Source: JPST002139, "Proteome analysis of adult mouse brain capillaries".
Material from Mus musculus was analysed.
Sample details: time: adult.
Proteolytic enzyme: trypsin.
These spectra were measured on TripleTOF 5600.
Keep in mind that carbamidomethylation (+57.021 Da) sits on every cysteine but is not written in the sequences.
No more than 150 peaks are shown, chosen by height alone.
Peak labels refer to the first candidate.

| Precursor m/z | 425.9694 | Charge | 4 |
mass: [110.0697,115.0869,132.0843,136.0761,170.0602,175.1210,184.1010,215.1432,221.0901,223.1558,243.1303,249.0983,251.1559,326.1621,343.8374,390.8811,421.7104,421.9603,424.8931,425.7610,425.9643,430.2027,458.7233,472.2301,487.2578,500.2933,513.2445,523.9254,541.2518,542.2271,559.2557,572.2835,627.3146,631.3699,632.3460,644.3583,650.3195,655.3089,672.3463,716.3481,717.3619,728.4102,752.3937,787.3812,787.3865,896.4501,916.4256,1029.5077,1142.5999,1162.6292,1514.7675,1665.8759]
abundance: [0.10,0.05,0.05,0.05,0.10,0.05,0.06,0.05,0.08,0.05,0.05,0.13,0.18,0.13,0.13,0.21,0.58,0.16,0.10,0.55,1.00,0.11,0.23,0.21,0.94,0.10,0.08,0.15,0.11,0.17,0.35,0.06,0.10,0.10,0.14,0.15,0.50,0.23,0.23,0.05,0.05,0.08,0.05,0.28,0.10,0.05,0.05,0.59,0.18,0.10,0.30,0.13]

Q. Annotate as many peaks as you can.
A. y1 at 175.1210, y5 at 487.2578, y6 at 650.3195, y7 at 787.3865, y8 at 916.4256, y8²⁺ at 458.7233, y9 at 1029.5077, y9³⁺ at 343.8374, y10 at 1142.5999, y13 at 1514.7675, b3 at 472.2301, b4 at 559.2557, b5 at 672.3463, b2-NH3 at 326.1621, b4-H2O at 541.2518, b4-NH3 at 542.2271, b5-NH3 at 655.3089, b7-H2O at 896.4501, b10-H2O²⁺ at 627.3146, p-NH3⁴⁺ at 421.7104, p⁴⁺ at 425.9643, int YG at 221.0901, immonium H at 110.0697, immonium Y at 136.0761, p-NH3⁴⁺ 13C at 421.9603

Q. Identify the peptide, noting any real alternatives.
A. WRESLLEHYGGTPR (confidence 0.99)

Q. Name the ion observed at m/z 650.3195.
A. m/z 650.3195 is labelled y6, which refers to the last 6 residues (YGGTPR), charge 1+.

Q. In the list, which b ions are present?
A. b3, b4 and b5.